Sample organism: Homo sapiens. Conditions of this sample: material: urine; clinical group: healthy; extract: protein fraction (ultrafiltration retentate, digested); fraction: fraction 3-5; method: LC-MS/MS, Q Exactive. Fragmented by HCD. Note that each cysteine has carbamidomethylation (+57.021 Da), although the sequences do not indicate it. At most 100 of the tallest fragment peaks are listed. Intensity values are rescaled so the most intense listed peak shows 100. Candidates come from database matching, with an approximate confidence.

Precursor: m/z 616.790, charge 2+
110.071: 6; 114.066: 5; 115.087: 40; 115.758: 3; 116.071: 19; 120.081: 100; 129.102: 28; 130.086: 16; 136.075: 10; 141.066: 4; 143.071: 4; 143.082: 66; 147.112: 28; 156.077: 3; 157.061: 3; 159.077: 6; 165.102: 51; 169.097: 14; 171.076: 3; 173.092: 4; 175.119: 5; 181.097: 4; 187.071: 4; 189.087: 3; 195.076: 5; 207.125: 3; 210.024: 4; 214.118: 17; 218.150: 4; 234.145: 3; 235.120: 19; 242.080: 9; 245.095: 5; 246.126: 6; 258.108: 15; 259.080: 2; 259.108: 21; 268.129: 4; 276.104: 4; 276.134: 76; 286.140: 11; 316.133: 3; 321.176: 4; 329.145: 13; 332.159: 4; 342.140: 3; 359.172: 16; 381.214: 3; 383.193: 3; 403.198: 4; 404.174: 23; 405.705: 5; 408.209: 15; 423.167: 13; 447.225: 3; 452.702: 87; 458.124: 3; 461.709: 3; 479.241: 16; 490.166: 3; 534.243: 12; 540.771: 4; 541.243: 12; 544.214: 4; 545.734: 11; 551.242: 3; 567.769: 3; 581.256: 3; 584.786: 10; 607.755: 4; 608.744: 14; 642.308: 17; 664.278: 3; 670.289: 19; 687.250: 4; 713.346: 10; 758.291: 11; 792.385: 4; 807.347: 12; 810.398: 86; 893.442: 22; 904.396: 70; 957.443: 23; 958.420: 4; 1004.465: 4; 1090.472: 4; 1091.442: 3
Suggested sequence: FQM[+15.9949]PAYASSSK
Confidence: probable
Modified residues: oxidation on M3
Chemical formula: C54H81N13O18S
Intensity explained: 42%
Backbone bonds with an ion: 9 of 10
Organism: Homo sapiens
Assigned peaks: 147.112 -> y1+; 234.145 -> y2+; 321.176 -> y3+; 408.209 -> y4+; 479.241 -> y5+; 642.308 -> y6+; 713.346 -> y7+; 810.398 -> y8+; 405.705 -> y8++; 276.134 -> b2+; 423.167 -> b3+; 129.102 -> y1-H2O+; 130.086 -> y1-NH3+; 792.385 -> y8-H2O+; 534.243 -> y10-H2O++; 259.108 -> b2-NH3+; 359.172 -> b3-CH4SO+; 807.347 -> b7-H2O+; 584.786 -> prec-CH4SO++; 316.133 -> int M[+15.9949]PA; 332.159 -> int PAY; 403.198 -> int PAYA; 120.081 -> imm. F; 136.075 -> imm. Y